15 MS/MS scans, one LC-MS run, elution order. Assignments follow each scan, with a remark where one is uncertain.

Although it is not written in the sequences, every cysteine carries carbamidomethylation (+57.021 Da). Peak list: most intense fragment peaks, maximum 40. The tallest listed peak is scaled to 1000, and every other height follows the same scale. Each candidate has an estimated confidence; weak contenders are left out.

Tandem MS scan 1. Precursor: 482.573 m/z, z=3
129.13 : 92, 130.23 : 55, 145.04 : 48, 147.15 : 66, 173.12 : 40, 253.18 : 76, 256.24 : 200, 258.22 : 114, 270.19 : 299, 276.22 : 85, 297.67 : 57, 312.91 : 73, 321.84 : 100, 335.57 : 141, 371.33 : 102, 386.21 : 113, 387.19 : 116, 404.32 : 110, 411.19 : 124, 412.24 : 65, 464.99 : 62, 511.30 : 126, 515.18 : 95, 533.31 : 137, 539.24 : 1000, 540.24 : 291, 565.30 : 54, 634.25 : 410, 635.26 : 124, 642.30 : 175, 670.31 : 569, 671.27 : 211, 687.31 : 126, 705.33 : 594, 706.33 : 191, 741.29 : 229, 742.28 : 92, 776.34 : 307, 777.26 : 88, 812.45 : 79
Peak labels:
m/z 147.15: y1
m/z 276.22: y2
m/z 404.32: y3
m/z 533.31: y4
m/z 634.25: y5
m/z 705.33: y6
m/z 776.34: y7
m/z 411.19: b3
m/z 539.24: b4
m/z 270.19: b4++
m/z 670.31: b5
m/z 335.57: b5++
m/z 741.29: b6
m/z 371.33: b6++
m/z 812.45: b7
m/z 129.13: y1-H2O
m/z 386.21: y3-H2O
m/z 387.19: y3-NH3
m/z 515.18: y4-H2O
m/z 687.31: y6-H2O
m/z 511.30: a4
m/z 540.24: b4 iso1
m/z 635.26: y5 iso1
m/z 671.27: b5 iso1
m/z 706.33: y6 iso1
m/z 742.28: b6 iso1
m/z 777.26: y7 iso1
Leading candidate: [+26.0157]-IRDQMAATEQEK
ID confidence: probable, 85%
Share of listed intensity explained: 84%
Bonds covered: 9 of 11

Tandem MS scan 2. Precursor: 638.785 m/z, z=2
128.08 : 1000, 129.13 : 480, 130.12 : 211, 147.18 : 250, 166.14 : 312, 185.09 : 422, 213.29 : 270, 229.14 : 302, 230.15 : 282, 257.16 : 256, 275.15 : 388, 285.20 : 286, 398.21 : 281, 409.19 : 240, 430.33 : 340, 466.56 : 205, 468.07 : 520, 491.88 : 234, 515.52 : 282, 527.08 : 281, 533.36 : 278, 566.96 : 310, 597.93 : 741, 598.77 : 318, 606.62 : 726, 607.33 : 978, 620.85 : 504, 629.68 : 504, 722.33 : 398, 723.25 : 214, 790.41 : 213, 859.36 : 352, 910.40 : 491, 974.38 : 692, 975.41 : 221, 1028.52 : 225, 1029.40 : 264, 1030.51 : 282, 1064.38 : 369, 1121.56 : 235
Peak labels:
m/z 147.18: y1
m/z 722.33: y6
m/z 859.36: y7
m/z 430.33: y7++
m/z 974.38: y8
m/z 1121.56: y9
m/z 285.20: b2-H2O
m/z 128.08: a1
m/z 275.15: a2
m/z 527.08: a4
m/z 629.68: precursor-H2O++
m/z 723.25: y6 iso1
m/z 975.41: y8 iso1
Leading candidate: [+42.0106]-IFDHNEANM[+15.9949]K
ID confidence: likely, 80%

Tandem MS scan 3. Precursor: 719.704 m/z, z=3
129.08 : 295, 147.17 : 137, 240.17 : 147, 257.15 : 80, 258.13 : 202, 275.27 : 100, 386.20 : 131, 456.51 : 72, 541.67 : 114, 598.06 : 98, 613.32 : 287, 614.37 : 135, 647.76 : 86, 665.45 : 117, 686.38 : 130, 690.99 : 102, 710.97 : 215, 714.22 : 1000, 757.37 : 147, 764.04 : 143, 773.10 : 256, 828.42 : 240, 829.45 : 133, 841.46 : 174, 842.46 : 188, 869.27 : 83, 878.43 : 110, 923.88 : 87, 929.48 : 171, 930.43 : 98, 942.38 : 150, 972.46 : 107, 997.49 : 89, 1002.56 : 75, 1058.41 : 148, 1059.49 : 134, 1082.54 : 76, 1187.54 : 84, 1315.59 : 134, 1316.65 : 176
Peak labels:
m/z 147.17: y1
m/z 275.27: y2
m/z 613.32: y5
m/z 842.46: y7
m/z 665.45: y11++
m/z 923.88: y16++
m/z 686.38: b5
m/z 757.37: b6
m/z 828.42: b7
m/z 929.48: b8
m/z 1058.41: b9
m/z 1315.59: b11
m/z 773.10: b13++
m/z 878.43: b15++
m/z 942.38: b16++
m/z 129.08: y1-H2O
m/z 257.15: y2-H2O
m/z 258.13: y2-NH3
m/z 386.20: y3-NH3
m/z 1082.54: y9-NH3
m/z 764.04: b13-H2O++
m/z 997.49: b17-NH3++ or b17-H2O++
m/z 614.37: y5 iso1
m/z 829.45: b7 iso1
m/z 930.43: b8 iso1
Leading candidate: [+42.0106]-IRDQMAATEQEKTPLQQK
ID confidence: likely, 70%

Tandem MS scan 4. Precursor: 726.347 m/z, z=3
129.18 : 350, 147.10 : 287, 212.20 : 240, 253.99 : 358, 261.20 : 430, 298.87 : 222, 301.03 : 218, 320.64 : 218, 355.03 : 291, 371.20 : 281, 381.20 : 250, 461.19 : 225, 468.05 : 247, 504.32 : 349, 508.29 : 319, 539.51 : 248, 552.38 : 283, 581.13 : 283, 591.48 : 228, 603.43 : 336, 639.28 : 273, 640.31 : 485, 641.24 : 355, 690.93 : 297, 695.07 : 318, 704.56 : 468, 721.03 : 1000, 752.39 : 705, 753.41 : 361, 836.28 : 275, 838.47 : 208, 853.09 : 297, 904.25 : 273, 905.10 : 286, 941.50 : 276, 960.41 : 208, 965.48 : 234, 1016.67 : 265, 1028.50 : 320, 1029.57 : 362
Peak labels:
m/z 147.10: y1
m/z 261.20: y2
m/z 640.31: y5
m/z 941.50: y8
m/z 1028.50: y9
m/z 904.25: y16++
m/z 371.20: b4
m/z 508.29: b5
m/z 639.28: b6
m/z 752.39: b7
m/z 129.18: y1-H2O
m/z 320.64: b6++ or y5++
m/z 753.41: b7 iso1
Leading candidate: [+42.0106]-ASAVHMLPNGESAETHIENK
ID confidence: unlikely, 30%

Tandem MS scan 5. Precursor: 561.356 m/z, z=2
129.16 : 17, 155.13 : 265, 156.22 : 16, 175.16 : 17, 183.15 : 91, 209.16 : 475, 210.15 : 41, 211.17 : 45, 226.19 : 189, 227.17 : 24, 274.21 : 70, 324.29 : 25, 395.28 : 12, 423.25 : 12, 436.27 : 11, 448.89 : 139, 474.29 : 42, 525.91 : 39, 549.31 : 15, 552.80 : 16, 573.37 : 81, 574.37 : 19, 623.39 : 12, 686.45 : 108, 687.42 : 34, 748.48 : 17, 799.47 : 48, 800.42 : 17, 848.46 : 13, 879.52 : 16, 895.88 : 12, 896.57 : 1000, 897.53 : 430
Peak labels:
m/z 175.16: y1
m/z 274.21: y2
m/z 474.29: y4
m/z 573.37: y5
m/z 686.45: y6
m/z 799.47: y7
m/z 896.57: y8
m/z 448.89: y8++
m/z 226.19: b2
m/z 436.27: b4
m/z 209.16: b2-NH3
m/z 574.37: y5 iso1
m/z 687.42: y6 iso1
m/z 800.42: y7 iso1
m/z 897.53: y8 iso1
Leading candidate: [+26.0157]-AKPLLVAEVR
ID confidence: likely, 70%

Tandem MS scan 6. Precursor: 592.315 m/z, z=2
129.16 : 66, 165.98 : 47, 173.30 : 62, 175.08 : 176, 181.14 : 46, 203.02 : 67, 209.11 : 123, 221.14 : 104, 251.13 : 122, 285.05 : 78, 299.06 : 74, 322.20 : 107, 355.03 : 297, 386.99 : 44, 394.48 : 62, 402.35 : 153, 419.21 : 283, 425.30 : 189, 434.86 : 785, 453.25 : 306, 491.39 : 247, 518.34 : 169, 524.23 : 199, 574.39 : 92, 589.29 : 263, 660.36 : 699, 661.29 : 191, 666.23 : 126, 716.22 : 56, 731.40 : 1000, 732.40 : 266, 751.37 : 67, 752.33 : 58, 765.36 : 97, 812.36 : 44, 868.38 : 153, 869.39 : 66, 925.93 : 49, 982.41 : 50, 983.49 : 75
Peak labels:
m/z 322.20: y2
m/z 419.21: y3
m/z 518.34: y4
m/z 589.29: y5
m/z 660.36: y6
m/z 731.40: y7
m/z 868.38: y8
m/z 434.86: y8++
m/z 491.39: y9++
m/z 203.02: b2
m/z 453.25: b4
m/z 524.23: b5
m/z 666.23: b7
m/z 765.36: b8
m/z 299.06: b3-NH3
m/z 425.30: a4
m/z 175.08: y1 or a2
m/z 661.29: y6 iso1
m/z 732.40: y7 iso1
m/z 869.39: y8 iso1
Leading candidate: SDLHAAAVPFR
ID confidence: confident, 99%
Share of listed intensity explained: 76%
Bonds covered: 8 of 10
Peptide ends: one end was not made by the enzyme

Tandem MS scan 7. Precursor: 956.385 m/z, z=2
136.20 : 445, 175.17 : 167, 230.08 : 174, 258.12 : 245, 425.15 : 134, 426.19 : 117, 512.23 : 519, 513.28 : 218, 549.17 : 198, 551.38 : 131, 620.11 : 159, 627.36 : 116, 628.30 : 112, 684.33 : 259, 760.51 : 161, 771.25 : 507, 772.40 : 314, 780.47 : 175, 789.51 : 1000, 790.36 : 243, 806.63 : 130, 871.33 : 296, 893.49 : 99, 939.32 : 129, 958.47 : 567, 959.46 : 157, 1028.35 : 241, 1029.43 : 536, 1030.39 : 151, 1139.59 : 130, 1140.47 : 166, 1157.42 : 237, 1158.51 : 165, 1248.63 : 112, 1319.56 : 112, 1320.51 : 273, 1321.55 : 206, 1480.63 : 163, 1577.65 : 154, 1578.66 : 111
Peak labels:
m/z 175.17: y1
m/z 425.15: y3
m/z 512.23: y4
m/z 627.36: y5
m/z 684.33: y6
m/z 771.25: y7
m/z 1028.35: y9
m/z 1319.56: y11
m/z 939.32: y8-H2O
m/z 1139.59: y10-NH3
m/z 136.20: immonium Y
m/z 513.28: y4 iso1
m/z 772.40: y7 iso1
Leading candidate: GDYPCYQAWSGN[+0.9840]SSYR
ID confidence: probable, 95%
Share of listed intensity explained: 35%
Bonds covered: 8 of 15

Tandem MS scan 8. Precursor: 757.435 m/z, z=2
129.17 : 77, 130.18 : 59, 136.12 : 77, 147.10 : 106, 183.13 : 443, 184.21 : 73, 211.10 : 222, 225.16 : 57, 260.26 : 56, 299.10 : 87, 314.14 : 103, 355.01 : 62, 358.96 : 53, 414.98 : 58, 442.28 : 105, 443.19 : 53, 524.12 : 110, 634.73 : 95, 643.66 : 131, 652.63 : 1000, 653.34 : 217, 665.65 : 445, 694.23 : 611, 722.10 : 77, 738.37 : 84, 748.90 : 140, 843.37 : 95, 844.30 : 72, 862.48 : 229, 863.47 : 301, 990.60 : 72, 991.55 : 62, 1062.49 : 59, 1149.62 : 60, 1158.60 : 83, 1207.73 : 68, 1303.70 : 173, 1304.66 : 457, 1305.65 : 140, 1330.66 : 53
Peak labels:
m/z 147.10: y1
m/z 260.26: y2
m/z 990.60: y9
m/z 1303.70: y12
m/z 652.63: y12++
m/z 211.10: b2
m/z 524.12: b5
m/z 129.17: y1-H2O
m/z 183.13: a2
m/z 862.48: y8 or b8
m/z 136.12: immonium Y
Leading candidate: [+26.0157]-ALPTDKPLASAYLK
ID confidence: unlikely, 35%

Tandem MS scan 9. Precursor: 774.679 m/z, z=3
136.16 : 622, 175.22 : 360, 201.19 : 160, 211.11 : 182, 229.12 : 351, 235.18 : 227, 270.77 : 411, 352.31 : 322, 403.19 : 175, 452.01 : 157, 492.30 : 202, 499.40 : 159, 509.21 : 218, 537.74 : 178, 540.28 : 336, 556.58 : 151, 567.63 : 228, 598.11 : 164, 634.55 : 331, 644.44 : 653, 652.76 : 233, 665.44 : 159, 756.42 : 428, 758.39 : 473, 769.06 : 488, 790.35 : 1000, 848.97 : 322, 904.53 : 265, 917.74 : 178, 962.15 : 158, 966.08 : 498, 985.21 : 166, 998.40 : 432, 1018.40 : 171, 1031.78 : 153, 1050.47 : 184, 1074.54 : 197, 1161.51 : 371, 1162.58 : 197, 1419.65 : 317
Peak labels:
m/z 175.22: y1
m/z 403.19: y3
m/z 540.28: y4
m/z 270.77: y4++
m/z 352.31: y5++
m/z 790.35: y6
m/z 509.21: y8++
m/z 1074.54: y9
m/z 537.74: y9++
m/z 848.97: y14++
m/z 917.74: y15++
m/z 966.08: y16++
m/z 229.12: b2
m/z 998.40: b8
m/z 1419.65: b12
m/z 211.11: b2-H2O
m/z 201.19: a2
m/z 644.44: y16+++ or b11-H2O++
m/z 1161.51: b9 or y10
m/z 769.06: precursor-H2O+++
m/z 136.16: immonium Y
Leading candidate: [+42.0106]-GEYPHWDAYSGNLSYHVER
ID confidence: probable, 85%
Share of listed intensity explained: 65%
Bonds covered: 13 of 18

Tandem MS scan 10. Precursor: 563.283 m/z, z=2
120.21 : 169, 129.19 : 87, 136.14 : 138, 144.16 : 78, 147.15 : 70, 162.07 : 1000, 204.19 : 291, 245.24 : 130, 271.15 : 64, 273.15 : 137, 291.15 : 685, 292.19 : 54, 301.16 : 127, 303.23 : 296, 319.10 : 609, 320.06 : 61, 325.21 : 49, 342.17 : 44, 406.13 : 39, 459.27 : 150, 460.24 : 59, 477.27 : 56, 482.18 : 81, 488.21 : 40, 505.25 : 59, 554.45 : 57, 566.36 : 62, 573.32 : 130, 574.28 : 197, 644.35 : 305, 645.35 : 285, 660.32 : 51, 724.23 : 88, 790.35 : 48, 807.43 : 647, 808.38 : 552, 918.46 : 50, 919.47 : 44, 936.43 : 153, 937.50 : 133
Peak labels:
m/z 147.15: y1
m/z 204.19: y2
m/z 303.23: y3
m/z 459.27: y5
m/z 573.32: y6
m/z 644.35: y7
m/z 807.43: y8
m/z 936.43: y9
m/z 319.10: b2
m/z 482.18: b3
m/z 724.23: b6
m/z 790.35: y8-NH3
m/z 918.46: y9-H2O
m/z 301.16: b2-H2O
m/z 162.07: a1
m/z 291.15: a2
m/z 554.45: precursor-H2O++
m/z 120.21: immonium F
m/z 136.14: immonium Y
m/z 460.24: y5 iso1
Leading candidate: [+42.0106]-FEYANGVVGK
ID confidence: probable, 85%
Share of listed intensity explained: 70%
Bonds covered: 9 of 9

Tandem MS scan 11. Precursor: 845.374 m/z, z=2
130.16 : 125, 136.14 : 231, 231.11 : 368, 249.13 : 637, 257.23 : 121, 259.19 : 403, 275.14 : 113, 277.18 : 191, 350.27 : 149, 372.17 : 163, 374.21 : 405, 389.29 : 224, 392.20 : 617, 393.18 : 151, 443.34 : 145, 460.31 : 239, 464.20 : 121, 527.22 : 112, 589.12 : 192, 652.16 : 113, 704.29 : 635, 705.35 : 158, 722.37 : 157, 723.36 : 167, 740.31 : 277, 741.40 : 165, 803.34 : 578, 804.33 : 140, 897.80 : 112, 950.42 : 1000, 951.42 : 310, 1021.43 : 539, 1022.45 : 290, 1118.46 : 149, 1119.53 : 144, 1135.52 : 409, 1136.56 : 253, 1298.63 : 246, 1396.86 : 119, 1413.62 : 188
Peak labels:
m/z 275.14: y2
m/z 389.29: y3
m/z 460.31: y4
m/z 704.29: y6
m/z 803.34: y7
m/z 950.42: y8
m/z 1021.43: y9
m/z 1135.52: y10
m/z 1298.63: y11
m/z 1413.62: y12
m/z 277.18: b2
m/z 392.20: b3
m/z 740.31: b6
m/z 257.23: y2-H2O
m/z 372.17: y3-NH3
m/z 1118.46: y10-NH3
m/z 259.19: b2-H2O
m/z 374.21: b3-H2O
m/z 652.16: b5-NH3
m/z 722.37: b6-H2O
m/z 723.36: b6-NH3
m/z 249.13: a2
m/z 527.22: a4
m/z 130.16: b1 or y1-NH3
m/z 136.14: immonium Y
m/z 393.18: b3 iso1
m/z 705.35: y6 iso1
m/z 741.40: b6 iso1
m/z 804.33: y7 iso1
m/z 951.42: y8 iso1
m/z 1022.45: y9 iso1
m/z 1136.56: y10 iso1
Leading candidate: [+42.0106]-SFDYNAFVDEANQK
ID confidence: possible, 55%

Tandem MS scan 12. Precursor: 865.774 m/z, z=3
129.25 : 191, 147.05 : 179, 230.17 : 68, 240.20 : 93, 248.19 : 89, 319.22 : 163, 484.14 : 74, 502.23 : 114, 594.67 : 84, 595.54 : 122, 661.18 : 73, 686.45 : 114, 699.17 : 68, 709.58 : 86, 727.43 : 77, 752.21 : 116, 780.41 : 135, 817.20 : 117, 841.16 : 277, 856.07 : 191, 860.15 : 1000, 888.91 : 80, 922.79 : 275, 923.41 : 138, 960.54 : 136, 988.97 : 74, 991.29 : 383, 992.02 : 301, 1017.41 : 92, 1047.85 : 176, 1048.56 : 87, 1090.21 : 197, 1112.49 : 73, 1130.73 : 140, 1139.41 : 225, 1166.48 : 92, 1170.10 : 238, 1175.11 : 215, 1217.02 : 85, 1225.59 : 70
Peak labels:
m/z 147.05: y1
m/z 248.19: y2
m/z 319.22: y3
m/z 727.43: y7
m/z 594.67: y11++
m/z 841.16: y15++
m/z 922.79: y16++
m/z 991.29: y17++
m/z 661.18: y17+++
m/z 1047.85: y18++
m/z 1112.49: y19++
m/z 1170.10: y20++
m/z 780.41: y20+++
m/z 502.23: b4
m/z 752.21: b6
m/z 1139.41: b19++
m/z 240.20: b2-H2O
m/z 484.14: b4-H2O
m/z 860.15: precursor-H2O+++
Leading candidate: [+42.0106]-SQDELHYTYLDTFGRPVLVATK
ID confidence: likely, 80%

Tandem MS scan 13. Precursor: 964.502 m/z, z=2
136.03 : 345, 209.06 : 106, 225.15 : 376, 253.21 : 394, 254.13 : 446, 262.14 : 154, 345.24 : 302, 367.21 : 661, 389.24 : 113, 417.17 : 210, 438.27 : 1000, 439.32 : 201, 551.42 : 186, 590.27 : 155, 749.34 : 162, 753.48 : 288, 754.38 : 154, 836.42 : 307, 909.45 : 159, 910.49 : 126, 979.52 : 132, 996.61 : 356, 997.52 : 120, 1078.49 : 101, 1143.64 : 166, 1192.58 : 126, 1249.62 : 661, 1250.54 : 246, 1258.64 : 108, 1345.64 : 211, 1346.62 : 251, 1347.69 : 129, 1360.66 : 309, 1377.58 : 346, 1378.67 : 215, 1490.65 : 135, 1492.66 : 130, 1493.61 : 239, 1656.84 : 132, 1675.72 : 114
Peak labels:
m/z 345.24: y3
m/z 749.34: y7
m/z 836.42: y8
m/z 1078.49: y10
m/z 1192.58: y11
m/z 1249.62: y12
m/z 1377.58: y13
m/z 1490.65: y14
m/z 1675.72: y16
m/z 253.21: b2
m/z 367.21: b3
m/z 438.27: b4
m/z 551.42: b5
m/z 979.52: b9
m/z 1360.66: y13-NH3
m/z 225.15: a2
m/z 439.32: b4 iso1
m/z 1250.54: y12 iso1
m/z 1378.67: y13 iso1
Leading candidate: [+26.0157]-ILNALQGNEISTSTDPTK
ID confidence: probable, 85%
Share of listed intensity explained: 59%
Bonds covered: 11 of 17

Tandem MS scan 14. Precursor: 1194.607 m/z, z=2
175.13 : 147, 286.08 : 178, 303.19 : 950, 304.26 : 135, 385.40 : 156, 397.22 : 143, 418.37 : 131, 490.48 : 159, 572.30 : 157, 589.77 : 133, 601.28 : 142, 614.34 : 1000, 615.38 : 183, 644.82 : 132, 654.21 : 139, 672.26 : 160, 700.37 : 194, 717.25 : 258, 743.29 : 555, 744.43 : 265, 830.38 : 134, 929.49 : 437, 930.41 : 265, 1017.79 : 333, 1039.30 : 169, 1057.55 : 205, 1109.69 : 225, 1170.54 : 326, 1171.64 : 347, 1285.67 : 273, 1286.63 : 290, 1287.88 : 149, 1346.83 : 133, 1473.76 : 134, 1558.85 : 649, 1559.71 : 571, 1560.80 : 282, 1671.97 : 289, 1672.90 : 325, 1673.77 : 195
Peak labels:
m/z 175.13: y1
m/z 303.19: y2
m/z 418.37: y3
m/z 614.34: y5
m/z 743.29: y6
m/z 929.49: y8
m/z 1057.55: y9
m/z 1170.54: y10
m/z 1285.67: y11
m/z 1558.85: y14
m/z 1671.97: y15
m/z 717.25: b7
m/z 830.38: b8
m/z 286.08: y2-NH3
m/z 601.28: b6-NH3
m/z 700.37: b7-NH3
m/z 615.38: y5 iso1
m/z 744.43: y6 iso1
m/z 930.41: y8 iso1
m/z 1559.71: y14 iso1
m/z 1672.90: y15 iso1
Leading candidate: FGQN[+0.9840]GLVISSVDIQSVEPVDQR
ID confidence: probable, 90%
Other candidates: FGQ[+0.9840]NGLVISSVDIQSVEPVDQR - unlikely, 5%
The site of the modification is ambiguous.
Share of listed intensity explained: 68%
Bonds covered: 11 of 21

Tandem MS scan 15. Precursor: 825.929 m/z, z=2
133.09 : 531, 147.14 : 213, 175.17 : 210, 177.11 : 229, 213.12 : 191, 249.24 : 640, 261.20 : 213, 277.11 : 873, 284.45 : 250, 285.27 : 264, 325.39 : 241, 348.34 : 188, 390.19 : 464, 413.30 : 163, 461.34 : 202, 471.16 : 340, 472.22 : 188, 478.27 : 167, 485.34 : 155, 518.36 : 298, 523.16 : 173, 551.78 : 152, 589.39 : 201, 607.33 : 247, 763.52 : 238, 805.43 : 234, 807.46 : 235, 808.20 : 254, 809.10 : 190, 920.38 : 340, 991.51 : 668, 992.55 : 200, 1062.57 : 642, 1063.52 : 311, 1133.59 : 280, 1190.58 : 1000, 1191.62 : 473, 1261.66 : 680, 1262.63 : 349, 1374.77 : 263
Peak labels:
m/z 175.17: y1
m/z 478.27: y4
m/z 607.33: y5
m/z 805.43: y7
m/z 920.38: y8
m/z 991.51: y9
m/z 1062.57: y10
m/z 1133.59: y11
m/z 1190.58: y12
m/z 1261.66: y13
m/z 1374.77: y14
m/z 277.11: b2
m/z 390.19: b3
m/z 518.36: b5
m/z 589.39: b6
m/z 249.24: a2
m/z 461.34: b4 or y4-NH3
m/z 992.55: y9 iso1
m/z 1063.52: y10 iso1
m/z 1191.62: y12 iso1
m/z 1262.63: y13 iso1
Leading candidate: [+42.0106]-AYLAGAAADVVEFGVR
ID confidence: probable, 85%
Share of listed intensity explained: 66%
Bonds covered: 11 of 15

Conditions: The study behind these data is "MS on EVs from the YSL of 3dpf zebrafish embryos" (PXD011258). Source species: Danio rerio. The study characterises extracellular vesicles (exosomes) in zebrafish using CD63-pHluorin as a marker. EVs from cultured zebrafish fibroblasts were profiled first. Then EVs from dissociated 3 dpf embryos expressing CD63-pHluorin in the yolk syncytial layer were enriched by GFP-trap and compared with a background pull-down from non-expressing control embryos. The sample: material: extracellular vesicles. Proteolysis: trypsin. Recorded with HCD fragmentation (instrument: LTQ Orbitrap). Fragment tolerance: 0.5 m/z.